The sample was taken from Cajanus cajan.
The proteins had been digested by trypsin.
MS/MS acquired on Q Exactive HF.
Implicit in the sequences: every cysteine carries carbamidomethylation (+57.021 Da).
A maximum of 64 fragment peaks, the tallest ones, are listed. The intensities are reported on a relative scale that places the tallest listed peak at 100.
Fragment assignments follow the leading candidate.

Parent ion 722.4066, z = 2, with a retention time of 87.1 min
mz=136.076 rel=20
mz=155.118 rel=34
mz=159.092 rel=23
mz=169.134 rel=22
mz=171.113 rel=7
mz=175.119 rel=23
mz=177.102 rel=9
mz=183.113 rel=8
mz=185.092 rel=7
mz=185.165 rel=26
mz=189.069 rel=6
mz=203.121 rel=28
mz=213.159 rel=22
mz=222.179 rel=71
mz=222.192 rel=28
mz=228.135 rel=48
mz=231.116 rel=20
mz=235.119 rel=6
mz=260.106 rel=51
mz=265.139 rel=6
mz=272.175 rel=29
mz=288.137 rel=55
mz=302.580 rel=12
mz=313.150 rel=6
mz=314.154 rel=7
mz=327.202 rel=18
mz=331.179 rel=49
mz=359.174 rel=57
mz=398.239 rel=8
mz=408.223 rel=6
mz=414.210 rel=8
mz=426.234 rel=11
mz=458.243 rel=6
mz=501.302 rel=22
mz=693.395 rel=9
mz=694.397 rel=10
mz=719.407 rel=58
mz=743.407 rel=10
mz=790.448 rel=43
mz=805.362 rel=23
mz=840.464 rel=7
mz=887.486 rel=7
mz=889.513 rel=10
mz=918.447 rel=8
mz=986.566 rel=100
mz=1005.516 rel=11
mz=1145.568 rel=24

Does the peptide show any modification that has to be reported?
None to report.

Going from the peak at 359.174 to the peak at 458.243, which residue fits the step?
Observed difference: 99.069. Matching residue: valine (V). Residue mass: 99.068.

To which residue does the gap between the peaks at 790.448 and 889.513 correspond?
The spacing of 99.065 matches valine (V), whose residue mass is 99.068.

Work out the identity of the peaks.
203.121 a2
228.135 GAV internal
231.116 b2
260.106 MGA internal
288.137 b3
313.150 PTN internal
331.179 a4
359.174 b4
426.234 PTNL internal
458.243 b5
719.407 y6
790.448 y7
889.513 y8
986.566 y9

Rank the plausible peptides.
VMGAVPVAPTNLFK, very strong, 99%

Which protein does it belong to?
AB hydrolase-1 domain-containing protein (KK1_002117, A0A151SMB4), residues 485 to 498.

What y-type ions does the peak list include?
y6, y7, y8 and y9.

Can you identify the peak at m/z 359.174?
The ion at m/z 359.174 is b4, corresponding to the first 4 residues (VMGA), charge 1+.

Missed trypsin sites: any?
None present.